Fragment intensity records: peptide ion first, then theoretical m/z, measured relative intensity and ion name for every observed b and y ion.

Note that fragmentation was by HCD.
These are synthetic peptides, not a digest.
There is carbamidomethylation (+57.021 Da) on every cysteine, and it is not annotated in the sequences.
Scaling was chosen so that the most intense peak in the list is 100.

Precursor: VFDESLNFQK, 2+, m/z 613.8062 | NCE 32
m/z=147.11 | intensity=12 | ion=y1
m/z=247.14 | intensity=29 | ion=b2
m/z=275.17 | intensity=11 | ion=y2
m/z=362.17 | intensity=16 | ion=b3
m/z=422.24 | intensity=23 | ion=y3
m/z=491.21 | intensity=2 | ion=b4
m/z=536.28 | intensity=25 | ion=y4
m/z=564.27 | intensity=3 | ion=y9^2
m/z=649.37 | intensity=14 | ion=y5
m/z=691.33 | intensity=1 | ion=b6
m/z=736.40 | intensity=33 | ion=y6
m/z=805.37 | intensity=1 | ion=b7
m/z=865.44 | intensity=29 | ion=y7
m/z=980.47 | intensity=100 | ion=y8
m/z=1127.54 | intensity=25 | ion=y9

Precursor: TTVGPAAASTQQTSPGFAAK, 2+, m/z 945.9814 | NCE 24
m/z=147.11 | intensity=14 | ion=y1
m/z=203.10 | intensity=16 | ion=b2
m/z=218.15 | intensity=21 | ion=y2
m/z=289.19 | intensity=33 | ion=y3
m/z=359.19 | intensity=13 | ion=b4
m/z=590.33 | intensity=82 | ion=y6
m/z=598.32 | intensity=27 | ion=b7
m/z=677.36 | intensity=31 | ion=y7
m/z=766.89 | intensity=70 | ion=y16^2
m/z=778.41 | intensity=32 | ion=y8
m/z=795.40 | intensity=100 | ion=y17^2
m/z=844.93 | intensity=54 | ion=y18^2
m/z=906.47 | intensity=23 | ion=y9
m/z=1113.55 | intensity=16 | ion=b12
m/z=1135.57 | intensity=35 | ion=y11
m/z=1222.61 | intensity=57 | ion=y12
m/z=1293.64 | intensity=53 | ion=y13
m/z=1301.63 | intensity=20 | ion=b14

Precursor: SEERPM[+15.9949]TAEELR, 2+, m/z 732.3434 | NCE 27
m/z=288.20 | intensity=85 | ion=y2
m/z=417.25 | intensity=11 | ion=y3
m/z=502.23 | intensity=12 | ion=b4
m/z=559.78 | intensity=17 | ion=y9^2
m/z=588.75 | intensity=11 | ion=b10^2
m/z=624.31 | intensity=100 | ion=y10^2
m/z=962.46 | intensity=14 | ion=y8
m/z=1047.44 | intensity=10 | ion=b9
m/z=1176.48 | intensity=55 | ion=b10
m/z=1289.57 | intensity=11 | ion=b11

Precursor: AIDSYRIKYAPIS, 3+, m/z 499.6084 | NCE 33
m/z=106.05 | intensity=100 | ion=y1
m/z=185.13 | intensity=95 | ion=b2
m/z=219.13 | intensity=8 | ion=y2
m/z=300.16 | intensity=15 | ion=b3
m/z=316.19 | intensity=69 | ion=y3
m/z=387.22 | intensity=10 | ion=y4
m/z=474.29 | intensity=2 | ion=y8^2
m/z=550.29 | intensity=2 | ion=y5
m/z=555.80 | intensity=13 | ion=b9^2
m/z=591.32 | intensity=48 | ion=b10^2
m/z=599.33 | intensity=16 | ion=y10^2
m/z=639.85 | intensity=12 | ion=b11^2
m/z=656.85 | intensity=97 | ion=y11^2
m/z=678.38 | intensity=2 | ion=y6
m/z=696.39 | intensity=3 | ion=b12^2
m/z=706.35 | intensity=7 | ion=b6
m/z=713.39 | intensity=12 | ion=y12^2
m/z=819.44 | intensity=5 | ion=b7
m/z=947.53 | intensity=6 | ion=b8
m/z=1110.59 | intensity=14 | ion=b9
m/z=1181.63 | intensity=8 | ion=b10

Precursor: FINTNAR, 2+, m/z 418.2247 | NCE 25
m/z=175.12 | intensity=1 | ion=y1
m/z=246.16 | intensity=1 | ion=y2
m/z=261.16 | intensity=11 | ion=b2
m/z=288.15 | intensity=1 | ion=y5^2
m/z=344.69 | intensity=1 | ion=y6^2
m/z=360.20 | intensity=2 | ion=y3
m/z=375.20 | intensity=1 | ion=b3
m/z=461.25 | intensity=10 | ion=y4
m/z=476.25 | intensity=1 | ion=b4
m/z=575.29 | intensity=100 | ion=y5
m/z=688.37 | intensity=9 | ion=y6

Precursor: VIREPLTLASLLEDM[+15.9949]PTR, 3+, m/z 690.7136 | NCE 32
m/z=175.12 | intensity=15 | ion=y1
m/z=213.16 | intensity=4 | ion=b2
m/z=276.17 | intensity=2 | ion=y2
m/z=298.18 | intensity=2 | ion=b5^2
m/z=318.14 | intensity=1 | ion=y5^2
m/z=354.72 | intensity=3 | ion=b6^2
m/z=369.26 | intensity=5 | ion=b3
m/z=373.22 | intensity=40 | ion=y3
m/z=405.25 | intensity=15 | ion=b7^2
m/z=439.21 | intensity=9 | ion=y7^2
m/z=461.79 | intensity=25 | ion=b8^2
m/z=495.75 | intensity=2 | ion=y8^2
m/z=497.31 | intensity=17 | ion=b9^2
m/z=498.30 | intensity=7 | ion=b4
m/z=520.25 | intensity=32 | ion=y4
m/z=539.27 | intensity=1 | ion=y9^2
m/z=540.82 | intensity=20 | ion=b10^2
m/z=595.36 | intensity=3 | ion=b5
m/z=635.28 | intensity=50 | ion=y5
m/z=681.85 | intensity=1 | ion=y12^2
m/z=708.44 | intensity=25 | ion=b6
m/z=764.32 | intensity=100 | ion=y6
m/z=809.49 | intensity=64 | ion=b7
m/z=877.41 | intensity=96 | ion=y7
m/z=922.57 | intensity=29 | ion=b8
m/z=929.49 | intensity=3 | ion=y16^2
m/z=990.49 | intensity=20 | ion=y8
m/z=993.61 | intensity=23 | ion=b9
m/z=1077.52 | intensity=31 | ion=y9
m/z=1080.64 | intensity=31 | ion=b10
m/z=1148.56 | intensity=12 | ion=y10
m/z=1193.73 | intensity=20 | ion=b11
m/z=1261.65 | intensity=2 | ion=y11
m/z=1306.81 | intensity=2 | ion=b12

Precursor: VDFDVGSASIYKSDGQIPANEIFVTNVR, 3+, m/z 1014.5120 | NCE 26
m/z=175.12 | intensity=4 | ion=y1
m/z=215.10 | intensity=10 | ion=b2
m/z=274.19 | intensity=1 | ion=y2
m/z=362.17 | intensity=5 | ion=b3
m/z=388.23 | intensity=3 | ion=y3
m/z=477.20 | intensity=26 | ion=b4
m/z=489.27 | intensity=11 | ion=y8^2
m/z=489.28 | intensity=11 | ion=y4
m/z=576.27 | intensity=12 | ion=b5
m/z=588.35 | intensity=9 | ion=y5
m/z=630.34 | intensity=63 | ion=y11^2
m/z=633.29 | intensity=3 | ion=b6
m/z=686.88 | intensity=6 | ion=y12^2
m/z=720.32 | intensity=2 | ion=b7
m/z=735.41 | intensity=30 | ion=y6
m/z=742.85 | intensity=2 | ion=b14^2
m/z=791.36 | intensity=6 | ion=b8
m/z=835.39 | intensity=12 | ion=b16^2
m/z=848.50 | intensity=15 | ion=y7
m/z=891.93 | intensity=11 | ion=b17^2
m/z=940.46 | intensity=2 | ion=b18^2
m/z=944.50 | intensity=5 | ion=y17^2
m/z=977.54 | intensity=7 | ion=y8
m/z=1026.03 | intensity=6 | ion=y18^2
m/z=1082.57 | intensity=3 | ion=y19^2
m/z=1091.58 | intensity=12 | ion=y9
m/z=1126.09 | intensity=5 | ion=y20^2
m/z=1154.54 | intensity=4 | ion=b11
m/z=1161.61 | intensity=5 | ion=y21^2
m/z=1162.62 | intensity=9 | ion=y10
m/z=1205.12 | intensity=4 | ion=y22^2
m/z=1233.63 | intensity=22 | ion=y23^2
m/z=1259.67 | intensity=100 | ion=y11
m/z=1283.17 | intensity=4 | ion=y24^2
m/z=1340.68 | intensity=3 | ion=y25^2
m/z=1372.76 | intensity=6 | ion=y12
m/z=1484.69 | intensity=2 | ion=b14
m/z=1669.77 | intensity=4 | ion=b16
m/z=1782.85 | intensity=10 | ion=b17

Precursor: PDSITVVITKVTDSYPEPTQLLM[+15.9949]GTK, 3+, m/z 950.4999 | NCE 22
m/z=147.11 | intensity=2 | ion=y1
m/z=213.09 | intensity=6 | ion=b2
m/z=248.16 | intensity=1 | ion=y2
m/z=300.12 | intensity=7 | ion=b3
m/z=305.18 | intensity=4 | ion=y3
m/z=413.20 | intensity=11 | ion=b4
m/z=452.22 | intensity=3 | ion=y4
m/z=502.78 | intensity=17 | ion=y9^2
m/z=514.25 | intensity=6 | ion=b5
m/z=527.81 | intensity=1 | ion=b10^2
m/z=565.30 | intensity=3 | ion=y5
m/z=577.34 | intensity=2 | ion=b11^2
m/z=613.32 | intensity=16 | ion=b6
m/z=615.82 | intensity=100 | ion=y11^2
m/z=627.87 | intensity=2 | ion=b12^2
m/z=678.39 | intensity=2 | ion=y6
m/z=685.38 | intensity=7 | ion=b13^2
m/z=697.36 | intensity=9 | ion=y12^2
m/z=712.39 | intensity=17 | ion=b7
m/z=728.90 | intensity=8 | ion=b14^2
m/z=740.87 | intensity=2 | ion=y13^2
m/z=798.38 | intensity=2 | ion=y14^2
m/z=806.44 | intensity=1 | ion=y7
m/z=810.43 | intensity=23 | ion=b15^2
m/z=825.47 | intensity=8 | ion=b8
m/z=848.91 | intensity=2 | ion=y15^2
m/z=858.96 | intensity=2 | ion=b16^2
m/z=898.44 | intensity=1 | ion=y16^2
m/z=907.49 | intensity=1 | ion=y8
m/z=923.48 | intensity=13 | ion=b17^2
m/z=926.52 | intensity=4 | ion=b9
m/z=962.49 | intensity=4 | ion=y17^2
m/z=1004.54 | intensity=23 | ion=y9
m/z=1013.01 | intensity=4 | ion=y18^2
m/z=1022.53 | intensity=1 | ion=b19^2
m/z=1054.61 | intensity=1 | ion=b10
m/z=1069.56 | intensity=6 | ion=y19^2
m/z=1086.56 | intensity=1 | ion=b20^2
m/z=1119.09 | intensity=11 | ion=y20^2
m/z=1133.59 | intensity=4 | ion=y10
m/z=1143.10 | intensity=1 | ion=b21^2
m/z=1153.68 | intensity=2 | ion=b11
m/z=1168.62 | intensity=6 | ion=y21^2
m/z=1199.64 | intensity=1 | ion=b22^2
m/z=1219.15 | intensity=10 | ion=y22^2
m/z=1230.64 | intensity=55 | ion=y11
m/z=1254.73 | intensity=1 | ion=b12
m/z=1275.69 | intensity=1 | ion=y23^2
m/z=1319.21 | intensity=2 | ion=y24^2
m/z=1369.76 | intensity=1 | ion=b13
m/z=1376.72 | intensity=1 | ion=y25^2
m/z=1393.70 | intensity=2 | ion=y12
m/z=1456.79 | intensity=2 | ion=b14
m/z=1480.74 | intensity=2 | ion=y13
m/z=1619.85 | intensity=11 | ion=b15
m/z=1845.95 | intensity=1 | ion=b17

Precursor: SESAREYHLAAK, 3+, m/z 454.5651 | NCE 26
m/z=147.11 | intensity=6 | ion=y1
m/z=217.08 | intensity=19 | ion=b2
m/z=218.15 | intensity=5 | ion=y2
m/z=270.17 | intensity=3 | ion=y5^2
m/z=289.19 | intensity=7 | ion=y3
m/z=304.11 | intensity=1 | ion=b3
m/z=330.65 | intensity=1 | ion=b6^2
m/z=351.70 | intensity=10 | ion=y6^2
m/z=402.27 | intensity=11 | ion=y4
m/z=416.22 | intensity=1 | ion=y7^2
m/z=480.71 | intensity=15 | ion=b8^2
m/z=494.27 | intensity=1 | ion=y8^2
m/z=529.79 | intensity=6 | ion=y9^2
m/z=537.25 | intensity=8 | ion=b9^2
m/z=539.33 | intensity=4 | ion=y5
m/z=572.77 | intensity=12 | ion=b10^2
m/z=573.31 | intensity=100 | ion=y10^2
m/z=608.29 | intensity=11 | ion=b11^2
m/z=637.83 | intensity=16 | ion=y11^2
m/z=660.29 | intensity=8 | ion=b6
m/z=702.39 | intensity=1 | ion=y6
m/z=823.36 | intensity=6 | ion=b7
m/z=831.44 | intensity=1 | ion=y7
m/z=960.42 | intensity=2 | ion=b8